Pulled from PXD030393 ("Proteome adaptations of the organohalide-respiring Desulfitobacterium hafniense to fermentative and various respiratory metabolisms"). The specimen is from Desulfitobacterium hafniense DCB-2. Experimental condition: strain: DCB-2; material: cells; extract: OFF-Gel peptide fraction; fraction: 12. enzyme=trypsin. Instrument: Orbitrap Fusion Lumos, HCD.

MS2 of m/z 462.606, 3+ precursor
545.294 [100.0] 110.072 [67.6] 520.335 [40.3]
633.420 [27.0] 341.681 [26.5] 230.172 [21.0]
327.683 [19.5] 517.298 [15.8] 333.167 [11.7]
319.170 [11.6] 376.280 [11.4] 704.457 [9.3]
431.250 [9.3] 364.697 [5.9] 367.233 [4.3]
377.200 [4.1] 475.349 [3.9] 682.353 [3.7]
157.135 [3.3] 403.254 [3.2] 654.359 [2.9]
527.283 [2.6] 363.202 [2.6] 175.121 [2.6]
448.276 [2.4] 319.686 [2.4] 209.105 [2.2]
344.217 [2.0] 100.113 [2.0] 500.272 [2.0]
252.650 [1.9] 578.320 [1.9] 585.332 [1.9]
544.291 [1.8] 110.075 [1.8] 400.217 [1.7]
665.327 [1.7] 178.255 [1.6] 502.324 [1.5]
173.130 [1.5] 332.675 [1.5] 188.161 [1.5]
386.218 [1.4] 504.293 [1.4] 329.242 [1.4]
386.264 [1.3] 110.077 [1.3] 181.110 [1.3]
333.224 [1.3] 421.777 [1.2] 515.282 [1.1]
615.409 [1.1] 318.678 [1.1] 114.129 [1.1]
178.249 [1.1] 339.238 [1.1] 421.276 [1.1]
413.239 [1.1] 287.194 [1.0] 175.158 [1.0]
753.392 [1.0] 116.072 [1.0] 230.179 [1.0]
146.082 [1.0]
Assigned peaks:
376.280 → y1 +K[+229.1629]
520.335 → y3 +GS
633.420 → y4 +I
704.457 → y5 +A
287.194 → b1 +[+229.1629]-G
344.217 → b2 +G
431.250 → b3 +S
545.294 → b4 +N
682.353 → b5 +H
341.681 → b5^2+
753.392 → b6 +A
377.200 → b6^2+
502.324 → y3-H2O
615.409 → y4-H2O
413.239 → b3-H2O
527.283 → b4-H2O
665.327 → b5-NH3
332.675 → b5-H2O^2+
333.167 → b5-NH3^2+
403.254 → a3
517.298 → a4
654.359 → a5
181.110 → internal-HA-CO
209.105 → internal-HA
110.072 → immonium H
230.172 → tag ion
Candidate sequences:
* [+229.1629]-GGSNHAIGSK[+229.1629] (near certain, 99%)
Modifications: a TMT 6/10/11-plex tag on the N-terminus and a TMT 6/10/11-plex tag on K10
Molecular formula: C53[13C]8H102N16[15N]2O18
Matched intensity: 79%
Cleavages seen: 8 of 9
Protein: Urocanate reductase (Dhaf_3782, B8FRN8)
Taxon: Desulfitobacterium hafniense
Order not shown by the fragments: G8-S9